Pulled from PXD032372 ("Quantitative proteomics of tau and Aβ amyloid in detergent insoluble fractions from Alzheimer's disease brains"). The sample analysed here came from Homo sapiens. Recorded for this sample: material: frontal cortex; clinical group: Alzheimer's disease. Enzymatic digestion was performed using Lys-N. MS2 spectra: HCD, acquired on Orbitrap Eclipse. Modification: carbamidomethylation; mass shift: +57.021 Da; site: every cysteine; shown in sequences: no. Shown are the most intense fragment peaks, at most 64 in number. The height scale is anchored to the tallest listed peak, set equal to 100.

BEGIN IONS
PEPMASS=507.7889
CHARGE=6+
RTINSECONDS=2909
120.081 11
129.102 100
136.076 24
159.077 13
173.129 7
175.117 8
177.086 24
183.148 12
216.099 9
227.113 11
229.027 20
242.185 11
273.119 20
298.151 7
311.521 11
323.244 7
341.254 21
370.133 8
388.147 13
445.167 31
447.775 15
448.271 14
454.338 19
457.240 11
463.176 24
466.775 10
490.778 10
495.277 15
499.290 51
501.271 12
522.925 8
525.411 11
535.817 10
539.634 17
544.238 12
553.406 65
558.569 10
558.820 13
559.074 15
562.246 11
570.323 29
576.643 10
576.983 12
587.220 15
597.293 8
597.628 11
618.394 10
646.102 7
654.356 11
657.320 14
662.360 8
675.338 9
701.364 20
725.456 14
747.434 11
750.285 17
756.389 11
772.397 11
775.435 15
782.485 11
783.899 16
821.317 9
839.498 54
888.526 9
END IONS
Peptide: KSIVTLQRGSLNQVQRWDGKETTIKR, low, 60%
Neutral mass: 3040.690 Da
Peak labels: y13+++ at 539.634 | y6 at 747.434 | y8+++ at 311.521 | b10++ at 535.817 | y5 at 618.394 | y8++ at 466.775 | y1 at 175.117
Looks chimeric with: KAAADLMAYCEAHA [z=3] - y2 at 227.113 | y3 at 298.151 | b5 at 457.240 | b6 at 570.323 | y5 at 587.220 | b7 at 701.364 | y6 at 750.285 | b8 at 772.397 | y7 at 821.317